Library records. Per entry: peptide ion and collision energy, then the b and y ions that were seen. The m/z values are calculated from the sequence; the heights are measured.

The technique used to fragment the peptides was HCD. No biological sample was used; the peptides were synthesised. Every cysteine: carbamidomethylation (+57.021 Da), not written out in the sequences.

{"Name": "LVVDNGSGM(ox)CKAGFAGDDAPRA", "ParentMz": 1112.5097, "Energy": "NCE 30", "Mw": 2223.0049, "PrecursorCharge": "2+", "MZ": [213.160,343.209,414.246,529.273,701.321,772.358,899.386,919.427,956.899,976.448,1006.433,1047.485,1175.580,1335.611], "y": [0.26,0.31,1.00,0.43,0.21,0.35,0.35,0.12,0.23,0.53,0.28,0.54,0.09,0.12], "ann": ["b2","y3","y4","y5","y7","y8","y18(2+)","y9","y19(2+)","y10","y20(2+)","y11","y12","y13"]}

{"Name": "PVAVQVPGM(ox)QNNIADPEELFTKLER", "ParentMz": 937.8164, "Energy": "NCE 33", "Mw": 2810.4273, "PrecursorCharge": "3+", "MZ": [175.119,197.128,268.166,304.162,367.234,417.246,495.293,545.341,594.361,631.343,646.388,688.856,724.375,793.457,906.541,1035.583,1109.544,1159.078,1261.679,1376.706,1447.743,1560.827], "y": [0.29,0.49,0.80,0.05,0.44,0.11,0.65,0.08,0.59,0.37,0.12,0.07,0.05,0.19,0.15,0.18,0.33,0.06,1.00,0.22,0.41,0.08], "ann": ["y1","b2","b3","y2","b4","y3","b5","y4","b6","y10(2+)","y5","y11(2+)","y12(2+)","y6","y7","y8","y19(2+)","y20(2+)","y10","y11","y12","y13"]}

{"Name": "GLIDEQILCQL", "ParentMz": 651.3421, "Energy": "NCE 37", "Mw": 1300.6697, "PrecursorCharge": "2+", "MZ": [132.102,171.113,260.160,284.197,399.224,420.191,528.266,656.325,769.409], "y": [1.00,0.76,0.89,0.64,0.53,1.00,0.25,0.67,0.69], "ann": ["y1","b2","y2","b3","b4","y3","b5","b6","b7"]}

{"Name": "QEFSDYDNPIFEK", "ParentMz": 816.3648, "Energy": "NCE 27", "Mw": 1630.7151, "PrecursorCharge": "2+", "MZ": [147.113,258.108,276.155,405.177,423.224,633.361,747.404,862.430,1025.494,1140.521,1209.506,1227.553,1374.621], "y": [0.93,0.91,0.44,0.17,0.90,0.88,0.52,0.79,0.90,0.68,0.15,0.95,1.00], "ann": ["y1","b2","y2","b3","y3","y5","y6","y7","y8","y9","b10","y10","y11"]}

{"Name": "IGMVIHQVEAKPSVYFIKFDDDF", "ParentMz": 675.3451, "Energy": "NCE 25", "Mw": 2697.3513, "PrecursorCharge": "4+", "MZ": [166.086,171.113,281.113,302.153,390.215,401.222,439.749,514.306,603.837,651.365,658.235,729.025,745.413,746.853,766.720,768.413,779.423,786.330,799.742,806.756,826.945,843.423,845.098,846.419,862.430,878.492,899.415,900.479,910.941,957.021,960.475,1007.534,1024.504,1046.483,1078.571,1093.034,1149.576,1206.666,1209.546,1492.699], "y": [0.37,0.15,0.07,0.04,0.01,0.04,0.02,0.02,0.02,0.03,0.03,0.06,0.07,0.08,0.10,0.03,0.03,0.12,0.14,0.07,0.08,0.23,0.43,0.17,1.00,0.02,0.12,0.13,0.05,0.05,0.05,0.04,0.05,0.12,0.08,0.04,0.02,0.03,0.07,0.05], "ann": ["y1","b2","y2","b3","b7(2+)","b4","b8(2+)","b5","b11(2+)","b6","y5","y18(3+)","b14(2+)","y12(2+)","y19(3+)","b20(3+)","b7","y6","y20(3+)","b21(3+)","b15(2+)","y21(3+)","b22(3+)","y14(2+)","y22(3+)","b8","y7","b16(2+)","y15(2+)","b17(2+)","y16(2+)","b9","y17(2+)","y8","b10","y18(2+)","y19(2+)","b11","y9","y12"]}

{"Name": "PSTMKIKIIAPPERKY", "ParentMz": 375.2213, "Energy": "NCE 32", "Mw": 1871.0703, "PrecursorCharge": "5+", "MZ": [182.081,185.092,199.111,233.642,263.813,273.141,286.140,300.518,310.176,329.683,346.690,393.731,395.216,417.180,430.735,450.273,466.277,487.277,506.815,542.333,543.819,545.275,595.320,607.866,658.359,692.373,786.454,789.425,860.462,899.538,973.547], "y": [0.04,0.08,0.01,0.03,0.03,0.01,0.16,0.01,0.03,0.01,0.38,0.08,1.00,0.04,0.08,0.09,0.07,0.02,0.01,0.02,0.01,0.05,0.13,0.01,0.05,0.95,0.03,0.15,0.04,0.02,0.01], "ann": ["y1","b2","y4(3+)","y3(2+)","y6(3+)","b5(2+)","b3","b8(3+)","y2","b6(2+)","y5(2+)","b7(2+)","y6(2+)","b4","y7(2+)","b8(2+)","y3","y8(2+)","b9(2+)","b10(2+)","y9(2+)","b5","y4","y10(2+)","b6","y5","b7","y6","y7","b8","y8"]}

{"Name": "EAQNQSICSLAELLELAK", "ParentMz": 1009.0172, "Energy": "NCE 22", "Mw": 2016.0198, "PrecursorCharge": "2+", "MZ": [147.113,218.150,331.234,443.188,460.277,571.247,573.361,658.279,686.445,771.363,815.487,844.948,886.524,908.977,931.394,1086.641,1246.671,1331.590,1359.755,1446.787,1557.758,1574.846,1686.800,1688.889], "y": [0.14,0.15,0.18,0.07,0.22,0.15,0.14,0.11,0.10,0.16,0.12,0.13,0.23,0.26,0.15,0.56,1.00,0.07,0.30,0.49,0.14,0.15,0.08,0.10], "ann": ["y1","y2","y3","b4","y4","b5","y5","b6","y6","b7","y7","y15(2+)","y8","y16(2+)","b8","y10","y11","b12","y12","y13","b14","y14","b15","y15"]}

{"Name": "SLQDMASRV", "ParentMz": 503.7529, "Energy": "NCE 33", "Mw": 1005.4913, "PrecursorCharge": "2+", "MZ": [118.086,201.123,274.187,282.152,329.182,339.666,361.219,403.695,432.257,444.209,563.297,678.324,806.383], "y": [0.01,0.26,0.05,0.03,0.04,0.01,0.27,0.03,0.52,0.05,0.61,1.00,0.99], "ann": ["y1","b2","y2","y5(2+)","b3","y6(2+)","y3","y7(2+)","y4","b4","y5","y6","y7"]}

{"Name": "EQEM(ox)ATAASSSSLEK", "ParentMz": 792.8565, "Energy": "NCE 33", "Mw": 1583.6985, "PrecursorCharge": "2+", "MZ": [147.113,258.108,276.155,387.151,389.239,476.271,534.186,563.304,605.224,650.336,706.271,737.368,777.308,808.405,848.345,879.442,980.490,1051.527,1198.562,1327.605], "y": [0.17,0.33,0.24,0.19,0.20,0.27,0.04,0.26,0.04,0.33,0.02,0.77,0.02,0.91,0.01,1.00,0.98,0.67,0.14,0.13], "ann": ["y1","b2","y2","b3","y3","y4","b4","y5","b5","y6","b6","y7","b7","y8","b8","y9","y10","y11","y12","y13"]}